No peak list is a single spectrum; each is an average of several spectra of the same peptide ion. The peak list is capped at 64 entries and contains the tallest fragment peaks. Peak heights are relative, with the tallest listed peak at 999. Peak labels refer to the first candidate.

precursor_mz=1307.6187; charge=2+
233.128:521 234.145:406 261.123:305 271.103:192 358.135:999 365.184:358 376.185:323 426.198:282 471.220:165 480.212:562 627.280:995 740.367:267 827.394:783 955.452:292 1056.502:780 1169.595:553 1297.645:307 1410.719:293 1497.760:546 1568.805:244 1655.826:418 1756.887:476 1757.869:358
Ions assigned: y2 (234.145); b4 (358.135); y3 (365.184); IFD internal (376.185); b5 (471.220); y4 (480.212); y5 (627.280); y6 (740.367); y7 (827.394); y8 (955.452); y9 (1056.502); y10 (1169.595); y11 (1297.645); y12 (1410.719); y13 (1497.760); y14 (1568.805); y15 (1655.826); y16 (1756.887); y16+i (1757.869)
Likeliest peptide: DANGIN(deam)SNATSASLQLTQSIFDMSK [60%]; DANGINSN(deam)ATSASLQLTQSIFDMSK [40%]
Localization is not certain.
Protein match: Outer membrane protein TolC (tolC, P02930); Location: 78-102

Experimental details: The sample originates from Escherichia coli. Fragmentation method: HCD.